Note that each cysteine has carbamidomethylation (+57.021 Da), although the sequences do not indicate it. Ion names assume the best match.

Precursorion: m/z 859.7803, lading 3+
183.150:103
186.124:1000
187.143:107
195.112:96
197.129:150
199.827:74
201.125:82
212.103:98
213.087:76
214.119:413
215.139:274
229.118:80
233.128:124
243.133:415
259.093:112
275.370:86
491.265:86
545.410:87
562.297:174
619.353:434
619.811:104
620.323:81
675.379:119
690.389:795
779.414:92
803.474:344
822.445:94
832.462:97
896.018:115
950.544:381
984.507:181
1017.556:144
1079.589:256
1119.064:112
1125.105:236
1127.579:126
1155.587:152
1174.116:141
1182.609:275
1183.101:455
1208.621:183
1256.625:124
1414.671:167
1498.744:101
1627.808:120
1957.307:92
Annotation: 619.353: y5, 690.389: y6, 803.474: y7, 950.544: y8, 1079.589: y9, 1208.621: y10, 896.018: y15²⁺, 1017.556: y17²⁺, 1125.105: y19²⁺, 1182.609: y20²⁺, 214.119: b2, 1155.587: b10, 1256.625: b11, 1498.744: b13, 1627.808: b14, 1174.116: y20-NH3²⁺, 619.811: b11-H2O²⁺, 186.124: a2, 1127.579: a10, 187.143: int TL-CO, 197.129: int TL-H2O, 201.125: int VT, 215.139: int TL, 243.133: int LE, 259.093: int EE, 1183.101: y20²⁺+i
Sequence: NVDTNQDRLVTLEEFLASTQRK, probability 99%
Theoretical neutral mass: 2576.3194 Da; Mass error: -0.1 ppm; Intensity explained: 77%; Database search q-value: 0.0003; Protein: Nucleobindin-1 (Nucb1, Q63083); Protein positions: 302-323; Observed mass: 2576.319 Da; Residues whose order the peaks leave open: N1-V2, T4-N5, Q6-D7, R8-V10, S18-K22

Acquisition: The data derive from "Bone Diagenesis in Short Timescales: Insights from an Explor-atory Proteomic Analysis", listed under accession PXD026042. Taxonomy: Rattus rattus. Sample details: material: limb bone; extract: acid-insoluble guanidine hydrochloride extract. Proteolytic enzyme: trypsin. Analysis was carried out on Q Exactive HF.